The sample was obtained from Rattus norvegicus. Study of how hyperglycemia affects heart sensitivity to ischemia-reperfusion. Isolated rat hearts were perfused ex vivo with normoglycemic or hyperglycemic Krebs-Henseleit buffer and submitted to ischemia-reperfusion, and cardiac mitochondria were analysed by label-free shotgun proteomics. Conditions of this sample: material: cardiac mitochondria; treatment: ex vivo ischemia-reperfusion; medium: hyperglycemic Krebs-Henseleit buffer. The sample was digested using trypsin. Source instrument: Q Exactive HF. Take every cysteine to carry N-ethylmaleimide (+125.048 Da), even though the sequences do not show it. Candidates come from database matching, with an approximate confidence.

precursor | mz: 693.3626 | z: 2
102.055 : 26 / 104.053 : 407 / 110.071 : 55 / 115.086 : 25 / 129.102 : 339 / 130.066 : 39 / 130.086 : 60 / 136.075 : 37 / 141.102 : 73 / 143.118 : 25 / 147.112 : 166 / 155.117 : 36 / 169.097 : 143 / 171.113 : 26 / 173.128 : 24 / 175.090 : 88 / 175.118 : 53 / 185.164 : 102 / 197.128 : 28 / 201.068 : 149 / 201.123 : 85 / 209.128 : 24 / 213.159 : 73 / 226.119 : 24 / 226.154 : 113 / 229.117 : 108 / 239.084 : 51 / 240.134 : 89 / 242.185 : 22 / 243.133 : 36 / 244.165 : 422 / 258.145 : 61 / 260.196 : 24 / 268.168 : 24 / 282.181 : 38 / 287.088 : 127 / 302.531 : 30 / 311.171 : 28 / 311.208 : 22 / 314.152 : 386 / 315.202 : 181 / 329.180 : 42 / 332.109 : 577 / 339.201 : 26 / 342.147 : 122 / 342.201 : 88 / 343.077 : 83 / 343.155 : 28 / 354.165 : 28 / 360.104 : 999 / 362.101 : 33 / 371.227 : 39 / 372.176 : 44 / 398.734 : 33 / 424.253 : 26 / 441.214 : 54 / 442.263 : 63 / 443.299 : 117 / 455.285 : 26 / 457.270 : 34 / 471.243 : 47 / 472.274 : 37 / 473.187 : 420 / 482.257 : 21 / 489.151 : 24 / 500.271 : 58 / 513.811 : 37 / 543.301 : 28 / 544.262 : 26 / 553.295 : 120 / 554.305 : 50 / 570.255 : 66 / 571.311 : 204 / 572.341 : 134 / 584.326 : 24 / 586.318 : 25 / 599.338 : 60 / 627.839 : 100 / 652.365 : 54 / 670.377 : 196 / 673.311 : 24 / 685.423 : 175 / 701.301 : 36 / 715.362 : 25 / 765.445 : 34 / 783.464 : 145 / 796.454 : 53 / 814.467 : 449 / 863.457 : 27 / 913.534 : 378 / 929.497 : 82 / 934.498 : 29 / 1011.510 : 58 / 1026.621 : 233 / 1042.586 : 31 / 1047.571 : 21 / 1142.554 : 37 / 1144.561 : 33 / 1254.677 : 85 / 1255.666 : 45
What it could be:
  MCLVEIEKAPK 99%
Mods: only the fixed ones; Chemical formula: C61H104N14O18S2; Calculated mass: 1384.7094 Da; Taxon: Rattus norvegicus; Measured neutral mass: 1384.711 Da; Order not fixed by the main ion series: none
Marked peaks: 147.112 [y1] | 244.165 [y2] | 315.202 [y3] | 443.299 [y4] | 572.341 [y5] | 685.423 [y6] | 814.467 [y7] | 913.534 [y8] | 457.270 [y8^2+] | 1026.621 [y9] | 513.811 [y9^2+] | 1254.677 [y10] | 627.839 [y10^2+] | 360.104 [b2] | 473.187 [b3] | 701.301 [b5] | 1142.554 [b9] | 129.102 [y1-18] | 130.086 [y1-17] | 226.154 [y2-18] | 796.454 [y7-18] | 398.734 [y7-18^2+] | 332.109 [a2] | 141.102 [int AP-28] | 169.097 [int AP] | 185.164 [int LV-28] | 201.123 [int VE-28] | 213.159 [int LV] | 229.117 [int VE] | 240.134 [int EK-18] | 243.133 [int EI] | 258.145 [int EK] | 311.171 [int EKA-18] | 314.152 [int CL-28] | 329.180 [int EKA] | 342.147 [int CL] | 342.201 [int LVE] | 354.165 [int EIE-18] | 371.227 [int IEK] | 372.176 [int EIE] | 441.214 [int CLV] | 442.263 [int IEKA] | 455.285 [int LVEI] | 471.243 [int VEIE] | 500.271 [int EIEK] | 570.255 [int CLVE] | 102.055 [Imm-E] | 104.053 [Imm-M]